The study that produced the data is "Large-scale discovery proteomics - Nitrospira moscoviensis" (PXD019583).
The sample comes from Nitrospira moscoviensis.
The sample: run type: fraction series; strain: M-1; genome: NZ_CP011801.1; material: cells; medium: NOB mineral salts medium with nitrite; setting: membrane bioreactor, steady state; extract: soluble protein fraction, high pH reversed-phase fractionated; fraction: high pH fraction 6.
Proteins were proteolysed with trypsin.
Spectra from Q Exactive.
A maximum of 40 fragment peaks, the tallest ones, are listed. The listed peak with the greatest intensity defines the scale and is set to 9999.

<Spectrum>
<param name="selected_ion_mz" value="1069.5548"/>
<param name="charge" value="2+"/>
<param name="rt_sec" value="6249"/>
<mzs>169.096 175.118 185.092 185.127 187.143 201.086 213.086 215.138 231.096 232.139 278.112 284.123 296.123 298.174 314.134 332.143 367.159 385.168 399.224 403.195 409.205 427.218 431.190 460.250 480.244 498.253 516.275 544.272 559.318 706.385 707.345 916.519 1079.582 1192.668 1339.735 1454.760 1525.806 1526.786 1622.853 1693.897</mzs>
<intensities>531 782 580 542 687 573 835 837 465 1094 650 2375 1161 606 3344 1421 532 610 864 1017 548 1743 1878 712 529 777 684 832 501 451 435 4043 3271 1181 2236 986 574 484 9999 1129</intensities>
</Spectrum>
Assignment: ETTLAPADFIYPLFVVEGR
Conf.: 0.99
Modifications: none
Error: -6.8 ppm
Matched intensity: 82%
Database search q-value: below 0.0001
Organism: Nitrospira moscoviensis
Peaks accounted for:
- 1622.853: y14
- 916.519: y8
- 314.134: b3-H2O
- 1079.582: y9
- 284.123: int PAD
- 1339.735: y11
- 431.190: int PADF
- 427.218: b4-H2O
- 332.143: b3
- 1192.668: y10
- 1693.897: y15
- 232.139: y2
- 1454.760: y12
- 215.138: int TL
- 213.086: b2-H2O
- 544.272: int PADFI
- 175.118: y1
- 498.253: b5-H2O
- 460.250: y4
- 187.143: int TL-CO
- 1525.806: y13
- 185.127: int LA
- 169.096: int AP
- 559.318: y5
- 231.096: b2
- 706.385: y6